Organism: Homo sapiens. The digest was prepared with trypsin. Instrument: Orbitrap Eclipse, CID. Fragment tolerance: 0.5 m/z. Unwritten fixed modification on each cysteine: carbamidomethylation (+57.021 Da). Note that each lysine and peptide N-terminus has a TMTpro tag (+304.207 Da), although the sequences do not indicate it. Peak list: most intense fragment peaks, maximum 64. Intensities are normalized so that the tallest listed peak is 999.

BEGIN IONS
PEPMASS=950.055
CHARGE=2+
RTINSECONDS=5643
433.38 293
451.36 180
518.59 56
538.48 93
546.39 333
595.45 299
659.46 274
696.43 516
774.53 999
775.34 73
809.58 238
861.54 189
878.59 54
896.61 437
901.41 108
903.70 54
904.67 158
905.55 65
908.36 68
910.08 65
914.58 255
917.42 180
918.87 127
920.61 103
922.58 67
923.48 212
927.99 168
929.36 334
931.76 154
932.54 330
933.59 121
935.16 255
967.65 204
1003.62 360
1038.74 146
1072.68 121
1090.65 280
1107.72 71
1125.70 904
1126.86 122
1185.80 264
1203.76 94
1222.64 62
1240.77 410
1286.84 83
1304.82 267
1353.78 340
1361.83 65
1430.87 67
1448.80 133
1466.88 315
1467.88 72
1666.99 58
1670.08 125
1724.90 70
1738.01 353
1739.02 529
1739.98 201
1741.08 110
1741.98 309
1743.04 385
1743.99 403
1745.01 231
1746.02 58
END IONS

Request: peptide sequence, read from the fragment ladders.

The neutral mass of the precursor (m/z 950.055, 2+) is 1898.095 Da.

y ladder from the C-terminus, baseline water + proton = 19.018:
y1 451.36: +432.34 = K(+304.21)
y2 538.48: +87.12 = S
y3 595.45: +56.97 = G
y4 696.43: +100.98 = T
y5 809.58: +113.15 = L/I
y6 896.61: +87.03 = S
y7 967.65: +71.04 = A
y8 1038.74: +71.09 = A
y9 1125.70: +86.96 = S
y10 1240.77: +115.07 = D
y11 1353.78: +113.01 = L/I
y12 1466.88: +113.10 = L/I
End of the y ladder to MH+: 432.22 = Q with the terminal +304.21

b ladder as read from the N-terminus, with a proton (1.007) as the base:
b2 546.39: +545.38 = a mass that would fit L/I + Q, after taking off the terminal +304.21
b3 659.46: +113.07 = L/I
b4 774.53: +115.07 = D
b5 861.54: +87.01 = S
b6 932.54: +71.00 = A
b7 1003.62: +71.08 = A
b8 1090.65: +87.03 = S
b9 1203.76: +113.11 = L/I
b10 1304.82: +101.06 = T
b11 1361.83: +57.01 = G
b12 1448.80: +86.97 = S
From the final b ion to the whole peptide (MH+ minus water): 432.29 = K(+304.21)

For the matched peptide, QILDSAASLTGSK, the calculated mass is 1898.097 Da. Telling L from I takes more than these masses.

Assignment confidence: confident
Peaks accounted for: 433.38: b1 or y1-18, 451.36: y1, 518.59: a2, 538.48: y2, 546.39: b2, 595.45: y3, 659.46: b3, 696.43: y4, 774.53: b4, 775.34: b4 M+1, 809.58: y5, 861.54: b5, 878.59: y6-18, 896.61: y6, 914.58: b6-18, 932.54: b6, 933.59: b6 M+1, 967.65: y7, 1003.62: b7, 1038.74: y8, 1072.68: b8-18, 1090.65: b8, 1107.72: y9-18, 1125.70: y9, 1126.86: y9 M+1, 1185.80: b9-18, 1203.76: b9, 1222.64: y10-18, 1240.77: y10, 1286.84: b10-18, 1304.82: b10, 1353.78: y11, 1361.83: b11, 1430.87: b12-18, 1448.80: b12, 1466.88: y12, 1467.88: y12 M+1